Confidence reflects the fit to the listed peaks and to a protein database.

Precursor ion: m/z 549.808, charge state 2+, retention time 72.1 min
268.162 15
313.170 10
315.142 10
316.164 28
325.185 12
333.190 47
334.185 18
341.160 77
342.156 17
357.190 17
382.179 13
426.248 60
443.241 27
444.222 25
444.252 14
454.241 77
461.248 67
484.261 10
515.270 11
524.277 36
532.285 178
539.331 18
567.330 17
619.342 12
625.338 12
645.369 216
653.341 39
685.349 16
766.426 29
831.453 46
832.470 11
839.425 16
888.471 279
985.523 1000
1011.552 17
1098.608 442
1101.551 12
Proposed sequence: LPGWIAQWK
Probability correct: 0.99
Elemental formula: C55H79N13O11 | Backbone bonds with an ion: 7 of 8 | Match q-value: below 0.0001 | Order not shown by the fragments: W8-K9
Assigned peaks: y2 +WK 333.19, y3 +Q 461.25, y4 +A 532.29, y5 +I 645.37, y6 +W 831.45, y7 +G 888.47, y8 +P 985.52, b3 +LPG 268.16, b4 +W 454.24, b5 +I 567.33, b7 +AQ 766.43, y2-NH3 316.16, y3-H2O 443.24, y3-NH3 444.22, a4 426.25, a5 539.33, precursor 1098.61, int(QW) 315.14, int(PGW) 341.16, int(GWI) 357.19, int(PGWIAQ) 653.34

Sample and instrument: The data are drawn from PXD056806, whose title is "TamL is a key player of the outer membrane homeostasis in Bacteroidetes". Origin (species): Flavobacterium johnsoniae. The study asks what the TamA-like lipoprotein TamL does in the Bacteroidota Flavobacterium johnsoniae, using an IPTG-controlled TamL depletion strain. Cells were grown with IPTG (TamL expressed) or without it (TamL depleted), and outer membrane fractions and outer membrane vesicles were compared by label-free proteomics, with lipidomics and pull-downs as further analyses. Sample details: medium: CYE medium. Enzymatic digestion was performed using trypsin. Measured on timsTOF Pro.